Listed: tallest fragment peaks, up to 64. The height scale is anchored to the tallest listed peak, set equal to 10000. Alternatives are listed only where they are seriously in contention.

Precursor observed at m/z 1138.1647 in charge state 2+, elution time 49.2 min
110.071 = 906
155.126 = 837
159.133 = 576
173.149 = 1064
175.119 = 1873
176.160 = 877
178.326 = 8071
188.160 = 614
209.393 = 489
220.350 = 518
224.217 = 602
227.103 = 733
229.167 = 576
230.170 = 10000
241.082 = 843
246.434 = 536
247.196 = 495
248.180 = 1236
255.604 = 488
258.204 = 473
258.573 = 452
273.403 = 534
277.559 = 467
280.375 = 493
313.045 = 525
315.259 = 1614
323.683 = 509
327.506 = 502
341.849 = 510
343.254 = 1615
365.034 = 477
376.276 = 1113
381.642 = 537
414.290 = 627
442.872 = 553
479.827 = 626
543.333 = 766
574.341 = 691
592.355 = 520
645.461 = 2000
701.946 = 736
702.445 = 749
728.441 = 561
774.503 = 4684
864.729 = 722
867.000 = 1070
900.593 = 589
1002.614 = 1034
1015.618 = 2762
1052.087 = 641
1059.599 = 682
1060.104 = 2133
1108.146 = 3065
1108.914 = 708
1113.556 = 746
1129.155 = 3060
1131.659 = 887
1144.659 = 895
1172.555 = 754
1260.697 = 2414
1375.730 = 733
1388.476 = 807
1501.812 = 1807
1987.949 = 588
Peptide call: (tmt)-IAEK(tmt)DEEIDQ(deam)LK(tmt)R
Probability correct: 99%
Modifications: a TMT 6/10/11-plex tag on the N-terminus, a TMT 6/10/11-plex tag on K4, deamidation on Q10 and a TMT 6/10/11-plex tag on K12
Formula: C91[13C]12H174N21[15N]3O32
Calculated mass: 2274.3040 Da
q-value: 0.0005
Order not fixed by the main ion series: I8-D9, L11-K12
Explained peaks: {"y1 +R": 175.12, "y3 +LK(tmt)": 645.46, "y4 +Q(deam)": 774.50, "y6 +ID": 1002.61, "y7 +E": 1131.66, "y8 +E": 1260.70, "y9 +D": 1375.73, "y10^2+ +K(tmt)": 867.00, "b1 +(tmt)-I": 343.25, "b2 +A": 414.29, "b3 +E": 543.33, "b4 +K(tmt)": 900.59, "b5 +D": 1015.62, "b6 +E": 1144.66, "b9 +EID": 1501.81, "a1": 315.26, "precursor-H2O^2+": 1129.16, "intact tag": 230.17}

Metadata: The sample is from Mus musculus. Recorded for this sample: strain: C57BL/6J; material: quadriceps muscle; extract: TiO2 phosphopeptide enrichment (acetyl-lysine flow-through); sex: male; mixed groups: young, aged, aged + Corylin, pooled reference. The peptides come from proteins digested with trypsin. The peptides were measured on Orbitrap Fusion Lumos.